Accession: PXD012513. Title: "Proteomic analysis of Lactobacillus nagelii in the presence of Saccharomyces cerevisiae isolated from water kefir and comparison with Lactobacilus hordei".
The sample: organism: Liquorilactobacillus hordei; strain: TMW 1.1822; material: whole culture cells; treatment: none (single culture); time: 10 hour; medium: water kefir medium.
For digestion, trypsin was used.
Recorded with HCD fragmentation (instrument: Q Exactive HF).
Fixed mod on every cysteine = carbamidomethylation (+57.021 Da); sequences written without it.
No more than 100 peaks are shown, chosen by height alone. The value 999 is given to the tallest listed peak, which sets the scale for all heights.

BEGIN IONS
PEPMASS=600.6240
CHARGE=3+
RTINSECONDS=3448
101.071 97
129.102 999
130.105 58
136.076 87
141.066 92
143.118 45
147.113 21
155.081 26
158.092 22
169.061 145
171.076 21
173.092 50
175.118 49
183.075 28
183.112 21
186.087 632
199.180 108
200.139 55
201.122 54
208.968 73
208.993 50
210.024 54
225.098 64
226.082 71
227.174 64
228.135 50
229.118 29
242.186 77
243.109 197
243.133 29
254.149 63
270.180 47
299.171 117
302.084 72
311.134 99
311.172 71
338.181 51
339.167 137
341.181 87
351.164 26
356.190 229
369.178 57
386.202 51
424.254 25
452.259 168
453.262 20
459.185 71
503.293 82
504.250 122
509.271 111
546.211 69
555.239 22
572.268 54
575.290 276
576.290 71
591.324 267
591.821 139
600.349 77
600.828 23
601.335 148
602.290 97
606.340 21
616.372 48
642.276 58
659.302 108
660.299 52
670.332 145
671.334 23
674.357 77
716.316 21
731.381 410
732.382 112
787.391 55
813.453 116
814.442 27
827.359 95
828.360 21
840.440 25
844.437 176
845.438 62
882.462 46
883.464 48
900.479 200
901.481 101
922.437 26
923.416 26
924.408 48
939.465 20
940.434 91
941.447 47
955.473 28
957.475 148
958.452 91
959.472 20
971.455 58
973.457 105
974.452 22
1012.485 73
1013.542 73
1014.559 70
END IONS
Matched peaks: 147.113 is y1 +K | 452.259 is y4 +PHA | 670.332 is y6 +AM(ox) | 840.440 is y8 +GI | 955.473 is y9 +D | 1012.485 is y10 +G | 129.102 is y1-H2O | 200.139 is y2-H2O | 201.122 is y2-NH3 | 338.181 is y3-NH3 | 183.075 is b2-H2O | 311.134 is b3-H2O | 173.092 is a2 | 101.071 is imm(Q) | 130.105 is y1-H2O iso1 | 453.262 is y4 iso1 | 671.334 is y6 iso1
Peptide matches: {"EAQSTTGIGDGIAM(ox)PHAK": "90%"}
Modified residues: oxidation on M14 | Calculated monoisotopic mass: 1798.8520 Da | Error: -1.0 ppm | Matched intensity: 21% | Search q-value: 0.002 | Precursor neutral mass: 1798.850 Da
Likely also present: QNLLGVAGTGNR (2+, m/z 600.33): 175.118 is y1 | 243.109 is b2 | 356.190 is b3 | 504.250 is y5 | 575.290 is y6 | 674.357 is y7 | 731.381 is y8